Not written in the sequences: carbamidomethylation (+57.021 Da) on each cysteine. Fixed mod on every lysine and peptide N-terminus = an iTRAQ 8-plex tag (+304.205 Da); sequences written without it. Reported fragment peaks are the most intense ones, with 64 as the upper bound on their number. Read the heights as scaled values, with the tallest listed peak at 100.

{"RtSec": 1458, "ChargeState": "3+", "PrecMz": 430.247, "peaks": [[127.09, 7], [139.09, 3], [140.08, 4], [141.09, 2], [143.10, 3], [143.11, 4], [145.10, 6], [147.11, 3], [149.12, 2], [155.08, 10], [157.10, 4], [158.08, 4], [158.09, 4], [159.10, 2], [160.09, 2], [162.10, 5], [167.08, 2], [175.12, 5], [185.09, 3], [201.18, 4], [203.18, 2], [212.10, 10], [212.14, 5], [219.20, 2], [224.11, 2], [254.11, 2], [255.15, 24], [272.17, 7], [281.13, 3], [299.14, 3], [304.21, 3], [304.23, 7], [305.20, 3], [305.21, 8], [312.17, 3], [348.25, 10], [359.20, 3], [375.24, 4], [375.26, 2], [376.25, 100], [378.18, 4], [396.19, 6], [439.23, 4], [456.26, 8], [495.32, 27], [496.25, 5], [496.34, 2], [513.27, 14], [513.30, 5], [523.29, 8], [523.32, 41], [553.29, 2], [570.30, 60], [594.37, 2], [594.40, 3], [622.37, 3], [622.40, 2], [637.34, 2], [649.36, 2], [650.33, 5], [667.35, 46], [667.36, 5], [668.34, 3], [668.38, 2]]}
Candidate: AFVPGGPSPR (99%)
Mods: only the fixed ones | Elemental formula: C52[13C]7H93N16[15N]O15 | Bonds covered: 9 of 9 | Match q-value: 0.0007 | From protein: Phospholipase B-like (PLBD2, A0ABI7XRM0) | Taxon: Felis catus | Precursor neutral mass: 1287.719 Da | Order not fixed by the main ion series: none
Explained peaks:
127.09  int PG-CO
155.08  int PG
158.09  y1-NH3
167.08  int PS-H2O
175.12  y1
185.09  int PS
212.10  int PGG
255.15  y2-NH3
272.17  y2
299.14  int GGPS
305.21  intact tag
348.25  a1
359.20  y3
376.25  b1
396.19  int PGGPS
439.23  y4-NH3
456.26  y4
495.32  a2
496.25  y5-NH3
513.27  y5
523.32  b2
570.30  y6
594.40  a3
650.33  y7-NH3
667.35  y7

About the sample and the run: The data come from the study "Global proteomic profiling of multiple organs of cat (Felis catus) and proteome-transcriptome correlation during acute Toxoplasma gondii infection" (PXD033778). Sampled organism(s): Felis catus. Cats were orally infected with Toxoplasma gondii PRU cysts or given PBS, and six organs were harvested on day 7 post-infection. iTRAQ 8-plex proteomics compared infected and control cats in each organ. Recorded for this sample: time: 7 days post-infection. Protease used: trypsin. Which instrument? TripleTOF 5600.